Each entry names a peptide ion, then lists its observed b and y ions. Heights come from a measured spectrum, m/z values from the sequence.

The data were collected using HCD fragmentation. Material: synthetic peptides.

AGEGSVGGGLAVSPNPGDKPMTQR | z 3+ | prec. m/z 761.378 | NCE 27
[
1. (129.066 | 43) <b2>
2. (175.119 | 20) <y1>
3. (258.108 | 54) <b3>
4. (303.178 | 4) <y2>
5. (315.130 | 57) <b4>
6. (380.710 | 16) <y6++>
7. (402.162 | 44) <b5>
8. (404.225 | 8) <y3>
9. (501.230 | 40) <b6>
10. (515.261 | 88) <y9++>
11. (558.252 | 17) <b7>
12. (572.282 | 15) <y10++>
13. (615.273 | 14) <b8>
14. (620.809 | 147) <y11++>
15. (632.318 | 89) <y5>
16. (664.325 | 260) <y12++>
17. (672.295 | 10) <b9>
18. (713.859 | 153) <y13++>
19. (749.378 | 287) <y14++>
20. (760.413 | 78) <y6>
21. (785.379 | 29) <b10>
22. (805.920 | 77) <y15++>
23. (834.430 | 109) <y16++>
24. (856.416 | 41) <b11>
25. (862.941 | 246) <y17++>
26. (875.440 | 8) <y7>
27. (891.452 | 1000) <y18++>
28. (932.462 | 17) <y8>
29. (940.986 | 241) <y19++>
30. (955.484 | 20) <b12>
31. (984.502 | 83) <y20++>
32. (1013.013 | 130) <y21++>
33. (1029.515 | 67) <y9>
34. (1042.516 | 12) <b13>
35. (1077.534 | 8) <y22++>
36. (1106.045 | 5) <y23++>
37. (1143.557 | 10) <y10>
38. (1240.610 | 81) <y11>
39. (1253.612 | 4) <b15>
40. (1327.642 | 63) <y12>
41. (1426.711 | 17) <y13>
42. (1497.748 | 7) <y14>
]

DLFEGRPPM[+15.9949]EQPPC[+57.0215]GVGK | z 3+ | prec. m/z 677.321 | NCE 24
[
1. (147.113 | 48) <y1>
2. (204.134 | 31) <y2>
3. (229.118 | 364) <b2>
4. (357.684 | 115) <y7++>
5. (376.187 | 106) <b3>
6. (505.229 | 38) <b4>
7. (656.805 | 88) <y12++>
8. (658.801 | 20) <b11++>
9. (714.360 | 314) <y7>
10. (718.352 | 87) <b6>
11. (734.855 | 29) <y13++>
12. (755.853 | 19) <b13++>
13. (763.366 | 672) <y14++>
14. (827.887 | 817) <y15++>
15. (842.419 | 37) <y8>
16. (901.422 | 1000) <y16++>
17. (942.424 | 27) <b17++>
18. (971.461 | 33) <y9>
19. (1312.602 | 21) <y12>
]

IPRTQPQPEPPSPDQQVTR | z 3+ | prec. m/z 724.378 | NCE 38
[
1. (175.119 | 114) <y1>
2. (211.144 | 27) <b2>
3. (276.167 | 59) <y2>
4. (298.679 | 110) <b5++>
5. (347.206 | 93) <b6++>
6. (367.245 | 50) <b3>
7. (375.235 | 50) <y3>
8. (411.235 | 170) <b7++>
9. (422.220 | 355) <y7++>
10. (459.761 | 30) <b8++>
11. (465.736 | 87) <y8++>
12. (468.293 | 55) <b4>
13. (503.294 | 75) <y4>
14. (514.262 | 198) <y9++>
15. (562.788 | 1000) <y10++>
16. (596.352 | 662) <b5>
17. (631.352 | 515) <y5>
18. (693.404 | 64) <b6>
19. (746.379 | 99) <y6>
20. (788.392 | 6) <y14++>
21. (821.463 | 580) <b7>
22. (843.432 | 396) <y7>
23. (918.516 | 21) <b8>
24. (930.464 | 219) <y8>
25. (1027.517 | 488) <y9>
26. (1029.522 | 66) <y18++>
27. (1047.558 | 374) <b9>
28. (1124.569 | 665) <y10>
29. (1253.612 | 16) <y11>
30. (1350.665 | 82) <y12>
]

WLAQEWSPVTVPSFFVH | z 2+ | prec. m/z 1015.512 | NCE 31
[
1. (156.077 | 365) <y1>
2. (255.145 | 326) <y2>
3. (300.171 | 354) <b2>
4. (371.208 | 164) <b3>
5. (402.214 | 124) <y3>
6. (499.266 | 58) <b4>
7. (549.282 | 77) <y4>
8. (565.306 | 16) <y10++>
9. (608.822 | 3) <y11++>
10. (628.309 | 97) <b5>
11. (636.314 | 38) <y5>
12. (733.367 | 1000) <y6>
13. (814.388 | 30) <b6>
14. (832.435 | 91) <y7>
15. (901.420 | 43) <b7>
16. (933.483 | 105) <y8>
17. (998.473 | 8) <b8>
18. (1032.551 | 20) <y9>
19. (1097.542 | 4) <b9>
20. (1129.604 | 283) <y10>
21. (1216.636 | 140) <y11>
22. (1297.658 | 5) <b11>
23. (1402.715 | 64) <y12>
24. (1531.758 | 23) <y13>
25. (1730.854 | 12) <y15>
]

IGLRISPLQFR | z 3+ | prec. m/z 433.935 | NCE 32
[
1. (171.113 | 22) <b2>
2. (175.119 | 53) <y1>
3. (220.653 | 4) <b4++>
4. (225.627 | 1) <y3++>
5. (277.195 | 1) <b5++>
6. (284.197 | 1) <b3>
7. (320.711 | 12) <b6++>
8. (322.187 | 55) <y2>
9. (330.695 | 26) <y5++>
10. (369.237 | 22) <b7++>
11. (374.211 | 2) <y6++>
12. (440.298 | 36) <b4>
13. (450.246 | 175) <y3>
14. (508.804 | 16) <y8++>
15. (553.382 | 9) <b5>
16. (563.330 | 78) <y4>
17. (565.346 | 100) <y9++>
18. (593.856 | 1000) <y10++>
19. (640.414 | 100) <b6>
20. (660.383 | 101) <y5>
21. (737.467 | 22) <b7>
22. (747.415 | 37) <y6>
23. (850.551 | 12) <b8>
24. (860.499 | 26) <y7>
]

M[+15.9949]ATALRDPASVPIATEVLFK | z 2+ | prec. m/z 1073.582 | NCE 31
[
1. (147.113 | 121) <y1>
2. (294.181 | 480) <y2>
3. (407.265 | 349) <y3>
4. (506.334 | 201) <y4>
5. (565.287 | 85) <b11++>
6. (613.814 | 151) <b12++>
7. (635.376 | 72) <y5>
8. (670.356 | 104) <b13++>
9. (705.874 | 155) <b14++>
10. (736.424 | 112) <y6>
11. (756.398 | 116) <b15++>
12. (775.377 | 200) <b7>
13. (807.461 | 127) <y7>
14. (820.919 | 104) <b16++>
15. (870.453 | 85) <b17++>
16. (1000.530 | 57) <b19++>
17. (1017.598 | 291) <y9>
18. (1030.499 | 153) <b10>
19. (1129.567 | 1000) <b11>
20. (1339.704 | 105) <b13>
21. (1371.788 | 166) <y13>
22. (1410.741 | 98) <b14>
23. (1640.831 | 76) <b16>
24. (1739.900 | 92) <b17>
25. (1852.984 | 69) <b18>
]

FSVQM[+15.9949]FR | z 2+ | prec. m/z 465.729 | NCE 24
[
1. (175.119 | 69) <y1>
2. (235.108 | 541) <b2>
3. (299.144 | 87) <y4++>
4. (322.187 | 125) <y2>
5. (334.176 | 24) <b3>
6. (348.679 | 429) <y5++>
7. (392.195 | 108) <y6++>
8. (462.235 | 31) <b4>
9. (469.223 | 308) <y3>
10. (597.281 | 1000) <y4>
11. (609.270 | 20) <b5>
12. (696.350 | 900) <y5>
13. (783.382 | 735) <y6>
]

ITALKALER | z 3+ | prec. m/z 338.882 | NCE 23
[
1. (175.119 | 54) <y1>
2. (215.139 | 51) <b2>
3. (286.176 | 19) <b3>
4. (304.162 | 22) <y2>
5. (308.692 | 87) <y5++>
6. (365.235 | 118) <y6++>
7. (400.753 | 358) <y7++>
8. (417.246 | 50) <y3>
9. (451.277 | 1000) <y8++>
10. (488.283 | 205) <y4>
11. (616.378 | 134) <y5>
12. (729.462 | 52) <y6>
]